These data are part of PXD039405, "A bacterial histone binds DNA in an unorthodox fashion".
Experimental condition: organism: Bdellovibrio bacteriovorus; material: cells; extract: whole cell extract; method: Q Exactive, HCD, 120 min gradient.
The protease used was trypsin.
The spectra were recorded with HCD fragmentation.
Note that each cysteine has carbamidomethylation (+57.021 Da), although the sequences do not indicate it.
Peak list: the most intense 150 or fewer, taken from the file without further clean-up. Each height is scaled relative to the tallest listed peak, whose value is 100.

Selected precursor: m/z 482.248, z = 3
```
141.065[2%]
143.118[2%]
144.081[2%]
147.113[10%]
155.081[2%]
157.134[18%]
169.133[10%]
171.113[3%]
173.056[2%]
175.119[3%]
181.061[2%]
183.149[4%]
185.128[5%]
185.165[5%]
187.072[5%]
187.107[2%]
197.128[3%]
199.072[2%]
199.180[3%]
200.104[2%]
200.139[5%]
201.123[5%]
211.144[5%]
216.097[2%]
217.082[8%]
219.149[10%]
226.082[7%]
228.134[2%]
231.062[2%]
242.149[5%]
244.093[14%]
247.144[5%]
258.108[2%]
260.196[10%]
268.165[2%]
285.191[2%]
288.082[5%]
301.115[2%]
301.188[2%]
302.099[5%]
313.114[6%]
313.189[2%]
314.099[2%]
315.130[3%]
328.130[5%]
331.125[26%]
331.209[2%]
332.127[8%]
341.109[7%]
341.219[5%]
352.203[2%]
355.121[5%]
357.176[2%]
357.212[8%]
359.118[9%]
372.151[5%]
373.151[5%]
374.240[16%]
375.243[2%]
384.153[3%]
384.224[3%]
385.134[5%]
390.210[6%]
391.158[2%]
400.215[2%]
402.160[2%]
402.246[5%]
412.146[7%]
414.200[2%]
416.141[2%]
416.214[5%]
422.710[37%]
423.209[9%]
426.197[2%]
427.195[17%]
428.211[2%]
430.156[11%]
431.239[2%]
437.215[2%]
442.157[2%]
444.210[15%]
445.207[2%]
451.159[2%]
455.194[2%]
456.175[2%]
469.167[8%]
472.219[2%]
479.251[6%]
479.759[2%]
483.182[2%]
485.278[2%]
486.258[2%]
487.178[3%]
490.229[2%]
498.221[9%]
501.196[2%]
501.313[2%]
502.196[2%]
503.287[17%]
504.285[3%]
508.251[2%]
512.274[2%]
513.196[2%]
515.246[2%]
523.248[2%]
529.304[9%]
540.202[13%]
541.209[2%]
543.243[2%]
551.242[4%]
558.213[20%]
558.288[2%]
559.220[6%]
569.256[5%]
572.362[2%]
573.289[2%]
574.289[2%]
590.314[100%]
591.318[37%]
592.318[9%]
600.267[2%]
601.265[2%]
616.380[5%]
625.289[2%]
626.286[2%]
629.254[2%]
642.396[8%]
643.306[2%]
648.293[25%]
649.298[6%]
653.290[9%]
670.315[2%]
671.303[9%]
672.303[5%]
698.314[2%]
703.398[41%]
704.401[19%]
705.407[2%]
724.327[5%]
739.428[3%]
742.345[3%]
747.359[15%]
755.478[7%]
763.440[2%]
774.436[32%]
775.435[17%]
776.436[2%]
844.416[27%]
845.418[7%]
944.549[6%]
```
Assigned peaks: 147.113: y1 | 260.196: y2 | 374.240: y3 | 503.287: y4 | 590.314: y5 | 703.398: y6 | 352.203: y6++ | 774.436: y7 | 944.549: y9 | 244.093: b3 | 359.118: b4 | 430.156: b5 | 501.196: b6 | 558.213: b7 | 671.303: b8 | 742.345: b9 | 357.212: y3-NH3 | 485.278: y4-H2O | 486.258: y4-NH3 | 573.289: y5-NH3 | 226.082: b3-H2O | 341.109: b4-H2O | 412.146: b5-H2O | 540.202: b7-H2O | 653.290: b8-H2O | 724.327: b9-H2O | 216.097: a3 | 331.125: a4 | 402.160: a5 | 643.306: a8 | 143.118: int GL-CO | 157.134: int LA-CO | 171.113: int GL | 173.056: int GD | 185.128: int LA | 187.072: int DA | 199.072: int SE-H2O | 200.104: int AAG | 200.139: int NL-CO | 201.123: int IS | 217.082: int SE | 228.134: int NL | 231.062: int DD | 242.149: int AGL | 258.108: int DAA | 288.082: int GDD | 302.099: int DDA | 313.189: int AAGL | 315.130: int DAAG | 357.176: int ENL | 444.210: int ISEN | 332.127: a4 isotope | 375.243: y3 isotope | 541.209: b7-H2O isotope | 559.220: b7 isotope | 591.318: y5 isotope | 592.318: y5 2nd isotope | 672.303: b8 isotope | 704.401: y6 isotope | 705.407: y6 2nd isotope | 775.435: y7 isotope | 776.436: y7 2nd isotope
Peptide call: AGDDAAGLAISENLK (very high, 99%)
Elemental formula: C60H101N17O24 | Calculated monoisotopic mass: 1443.7205 Da | Share of listed intensity explained: 60% | Bond coverage: 12 of 14 | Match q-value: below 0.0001